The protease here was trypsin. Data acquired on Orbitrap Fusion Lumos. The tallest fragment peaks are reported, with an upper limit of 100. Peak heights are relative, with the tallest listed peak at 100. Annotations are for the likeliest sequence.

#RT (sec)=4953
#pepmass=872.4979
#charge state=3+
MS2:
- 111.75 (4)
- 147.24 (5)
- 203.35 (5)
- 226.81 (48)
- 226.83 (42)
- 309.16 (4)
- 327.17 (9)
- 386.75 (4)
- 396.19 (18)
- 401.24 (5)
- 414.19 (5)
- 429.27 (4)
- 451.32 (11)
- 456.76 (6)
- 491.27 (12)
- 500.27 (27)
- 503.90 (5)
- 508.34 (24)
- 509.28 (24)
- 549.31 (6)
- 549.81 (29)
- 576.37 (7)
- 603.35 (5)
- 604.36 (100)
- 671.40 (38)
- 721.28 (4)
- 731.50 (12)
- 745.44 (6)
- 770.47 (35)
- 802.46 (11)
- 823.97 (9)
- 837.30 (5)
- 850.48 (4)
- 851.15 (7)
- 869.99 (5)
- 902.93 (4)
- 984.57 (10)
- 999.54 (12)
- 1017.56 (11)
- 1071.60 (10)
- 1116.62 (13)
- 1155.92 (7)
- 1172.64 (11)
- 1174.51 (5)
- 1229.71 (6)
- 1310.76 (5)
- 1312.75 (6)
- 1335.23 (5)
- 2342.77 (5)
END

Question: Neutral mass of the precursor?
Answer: (m/z − 1.00728) × 3 = 2614.472 Da.

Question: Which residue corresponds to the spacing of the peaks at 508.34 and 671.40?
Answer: The observed gap, 163.06, agrees with the residue mass of tyrosine (Y), 163.06.

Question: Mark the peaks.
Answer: y(1) at 451.32 | y(2) at 508.34 | y(3) at 671.40 | y(4) at 770.47 | y(6) at 984.57 | y(7) at 1071.60 | y(8) at 1172.64 | b(2) at 491.27 | b(3) at 604.36 | b(5) at 802.46 | b(7) at 1017.56 | b(8) at 1116.62 | b(9) at 1229.71 | b(7)-H2O at 999.54 | b(10)-H2O at 1312.75 | a(3) at 576.37 | internal PTQ-H2O at 309.16 | internal PTQ at 327.17 | internal SVLT at 401.24 | internal LTIT at 429.27

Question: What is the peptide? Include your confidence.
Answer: [TMTpro]-DAIPTQSVLTITSN[Deamidated]VVYGK[TMTpro]
Posterior probability: 95%
Other possibilities: none in contention

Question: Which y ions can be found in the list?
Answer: y1, y2, y3, y4, y6, y7 and y8.